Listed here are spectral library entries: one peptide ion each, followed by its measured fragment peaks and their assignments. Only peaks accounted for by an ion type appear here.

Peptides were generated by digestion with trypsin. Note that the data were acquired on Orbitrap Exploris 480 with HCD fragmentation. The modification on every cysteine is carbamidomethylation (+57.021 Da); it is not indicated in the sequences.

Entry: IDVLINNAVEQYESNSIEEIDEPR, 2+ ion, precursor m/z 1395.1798
| 175.119 | 17 | y1,
| 228.134 | 12 | IN internal,
| 229.093 | 22 | NN internal,
| 229.119 | 15 | b2,
| 272.171 | 100 | y2,
| 300.129 | 17 | NNA internal,
| 328.187 | 95 | b3,
| 341.218 | 10 | LIN internal,
| 401.212 | 43 | y3,
| 413.214 | 14 | INNA internal,
| 413.275 | 19 | a4,
| 441.270 | 64 | b4,
| 516.240 | 42 | y4,
| 554.355 | 22 | b5,
| 629.327 | 36 | y5,
| 668.398 | 14 | b6,
| 758.366 | 27 | y6,
| 782.441 | 16 | b7,
| 836.452 | 22 | b8-NH3,
| 853.475 | 42 | b8,
| 887.408 | 53 | y7,
| 935.518 | 19 | b9-NH3,
| 1000.493 | 12 | y8,
| 1087.525 | 28 | y9,
| 1201.565 | 23 | y10,
| 1288.600 | 70 | y11,
| 1417.635 | 46 | y12,
| 1580.699 | 63 | y13,
| 1708.770 | 26 | y14,
| 1819.799 | 11 | y15-H2O,
| 1837.804 | 94 | y15,
| 1936.873 | 34 | y16,
| 2007.909 | 15 | y17,
| 2008.911 | 21 | y17 iso1
How sure: very high, 99%

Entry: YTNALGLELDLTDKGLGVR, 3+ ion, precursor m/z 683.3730
| 136.075 | 100 | imm(Y),
| 143.118 | 13 | LG-CO internal,
| 158.092 | 11 | y1-NH3,
| 171.112 | 17 | LG internal,
| 175.119 | 11 | y1,
| 186.087 | 15 | NA internal,
| 215.139 | 4 | LT internal,
| 216.097 | 9 | TN internal,
| 237.123 | 43 | a2,
| 242.150 | 3 | ALG internal,
| 243.134 | 6 | LE internal,
| 247.107 | 7 | b2-H2O,
| 265.118 | 17 | b2,
| 287.135 | 19 | TNA internal,
| 299.171 | 11 | NAL internal,
| 300.155 | 12 | GLE internal,
| 331.208 | 7 | y3,
| 356.193 | 4 | NALG internal,
| 361.150 | 12 | b3-H2O,
| 379.160 | 15 | b3,
| 413.239 | 7 | LGLE internal,
| 422.203 | 6 | a4,
| 423.245 | 4 | y8^2+,
| 450.198 | 17 | b4,
| 479.787 | 9 | y9^2+,
| 501.313 | 17 | y5,
| 537.299 | 8 | y10^2+,
| 593.842 | 17 | y11^2+,
| 629.409 | 28 | y6,
| 649.358 | 8 | y12-H2O^2+,
| 658.363 | 21 | y12^2+,
| 714.905 | 13 | y13^2+,
| 734.408 | 4 | y14-H2O^2+,
| 734.914 | 4 | y14-H2O^2+ iso1,
| 743.416 | 76 | y14^2+,
| 744.431 | 18 | y7,
| 799.957 | 38 | y15^2+,
| 835.475 | 13 | y16^2+,
| 845.483 | 32 | y8,
| 892.499 | 18 | y17^2+,
| 943.025 | 7 | y18^2+,
| 958.567 | 26 | y9,
| 1056.576 | 4 | y10-NH3,
| 1073.593 | 37 | y10,
| 1186.677 | 29 | y11,
| 1297.708 | 4 | y12-H2O,
| 1315.720 | 22 | y12,
| 1428.807 | 4 | y13,
| 1485.824 | 17 | y14
How sure: very high, 99%

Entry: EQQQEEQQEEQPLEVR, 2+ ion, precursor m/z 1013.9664
| 112.087 | 6 | imm(R-NH3),
| 175.119 | 18 | y1,
| 240.098 | 28 | b2-H2O,
| 257.124 | 19 | QQ internal,
| 258.108 | 21 | b2,
| 274.187 | 25 | y2,
| 368.156 | 26 | b3-H2O,
| 369.138 | 14 | b3-NH3,
| 385.182 | 7 | QQQ internal,
| 386.166 | 16 | b3,
| 403.229 | 18 | y3,
| 496.214 | 12 | b4-H2O,
| 497.197 | 10 | b4-NH3,
| 514.225 | 7 | b4,
| 613.366 | 100 | y5,
| 625.258 | 15 | b5-H2O,
| 626.244 | 7 | b5-NH3,
| 643.266 | 8 | b5,
| 741.424 | 26 | y6,
| 754.301 | 6 | b6-H2O,
| 870.466 | 22 | y7,
| 876.414 | 12 | y14-H2O^2+,
| 882.360 | 7 | b7-H2O,
| 999.508 | 29 | y8,
| 1110.547 | 8 | y9-NH3,
| 1127.570 | 26 | y9,
| 1238.603 | 7 | y10-NH3,
| 1255.627 | 6 | y10,
| 1367.641 | 10 | y11-NH3,
| 1384.667 | 30 | y11,
| 1495.711 | 6 | y12-H2O,
| 1513.711 | 28 | y12,
| 1624.748 | 7 | y13-NH3,
| 1641.771 | 16 | y13
How sure: very high, 99%

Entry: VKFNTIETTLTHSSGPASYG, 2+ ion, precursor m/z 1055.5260
| 110.071 | 32 | imm(H),
| 136.076 | 19 | imm(Y),
| 203.103 | 29 | TT internal,
| 226.119 | 33 | GPA internal,
| 228.170 | 57 | b2,
| 256.129 | 13 | PAS internal,
| 313.151 | 19 | SGPA internal,
| 345.155 | 16 | FNT-H2O internal,
| 363.166 | 16 | FNT internal,
| 375.239 | 44 | b3,
| 472.255 | 13 | b4-NH3,
| 494.224 | 36 | y5,
| 551.245 | 22 | y6,
| 590.328 | 20 | b5,
| 638.282 | 16 | y7,
| 685.404 | 14 | b6-H2O,
| 703.415 | 27 | b6,
| 725.311 | 13 | y8,
| 736.894 | 13 | b13^2+,
| 771.397 | 13 | b14-H2O^2+,
| 832.454 | 19 | b7,
| 862.366 | 57 | y9,
| 884.450 | 13 | b17-NH3^2+,
| 892.962 | 47 | b17^2+,
| 927.477 | 21 | b18-H2O^2+,
| 933.504 | 17 | b8,
| 936.482 | 34 | b18^2+,
| 963.416 | 47 | y10,
| 1005.992 | 20 | y19^2+,
| 1009.500 | 12 | b19-NH3^2+,
| 1018.007 | 25 | b19^2+,
| 1046.522 | 48 | precursor-H2O^2+,
| 1076.501 | 20 | y11,
| 1177.542 | 34 | y12,
| 1248.682 | 15 | b11,
| 1278.592 | 46 | y13,
| 1385.745 | 23 | b12,
| 1389.634 | 24 | y14-H2O,
| 1407.638 | 100 | y14,
| 1472.773 | 19 | b13,
| 1520.717 | 54 | y15,
| 1559.799 | 19 | b14,
| 1616.823 | 22 | b15,
| 1621.760 | 36 | y16,
| 1735.806 | 36 | y17,
| 1882.886 | 67 | y18
How sure: very high, 99%